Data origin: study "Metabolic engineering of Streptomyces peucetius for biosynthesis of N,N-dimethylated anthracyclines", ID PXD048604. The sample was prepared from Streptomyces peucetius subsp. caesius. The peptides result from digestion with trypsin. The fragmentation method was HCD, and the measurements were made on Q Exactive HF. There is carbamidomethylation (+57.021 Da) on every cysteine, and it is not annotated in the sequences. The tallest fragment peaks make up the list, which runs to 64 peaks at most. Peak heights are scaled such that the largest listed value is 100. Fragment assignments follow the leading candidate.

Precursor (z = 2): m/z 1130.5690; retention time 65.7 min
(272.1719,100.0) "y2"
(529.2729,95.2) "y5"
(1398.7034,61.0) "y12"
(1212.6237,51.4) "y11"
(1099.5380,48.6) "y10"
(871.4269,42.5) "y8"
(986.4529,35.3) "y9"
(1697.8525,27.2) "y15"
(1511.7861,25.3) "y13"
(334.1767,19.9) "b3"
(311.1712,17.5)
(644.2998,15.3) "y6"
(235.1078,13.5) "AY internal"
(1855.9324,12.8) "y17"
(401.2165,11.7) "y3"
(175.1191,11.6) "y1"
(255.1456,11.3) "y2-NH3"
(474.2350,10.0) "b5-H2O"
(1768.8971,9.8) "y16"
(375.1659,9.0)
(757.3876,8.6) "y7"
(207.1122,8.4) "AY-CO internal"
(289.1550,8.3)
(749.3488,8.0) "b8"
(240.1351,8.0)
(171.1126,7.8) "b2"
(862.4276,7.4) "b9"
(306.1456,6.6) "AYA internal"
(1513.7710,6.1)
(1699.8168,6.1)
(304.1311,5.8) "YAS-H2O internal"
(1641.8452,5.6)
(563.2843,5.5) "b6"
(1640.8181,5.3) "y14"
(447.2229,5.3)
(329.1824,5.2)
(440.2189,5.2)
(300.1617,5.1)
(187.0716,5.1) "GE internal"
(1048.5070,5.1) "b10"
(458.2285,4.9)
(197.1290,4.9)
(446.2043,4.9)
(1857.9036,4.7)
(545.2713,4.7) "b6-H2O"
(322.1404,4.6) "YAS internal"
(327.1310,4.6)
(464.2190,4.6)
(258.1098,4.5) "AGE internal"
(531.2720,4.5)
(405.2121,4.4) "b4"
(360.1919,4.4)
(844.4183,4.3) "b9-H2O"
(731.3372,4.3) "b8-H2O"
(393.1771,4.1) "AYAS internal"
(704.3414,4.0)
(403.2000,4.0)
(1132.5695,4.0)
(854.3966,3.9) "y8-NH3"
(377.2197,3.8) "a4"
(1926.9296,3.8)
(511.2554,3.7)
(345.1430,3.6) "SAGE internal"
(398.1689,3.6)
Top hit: VAYASAGELWLLDNLDGAEPR (confidence 0.99)
Calculated monoisotopic mass: 2259.1172 Da; Error: +2.8 ppm; Order not fixed by the main ion series: V1-A2, G17-A18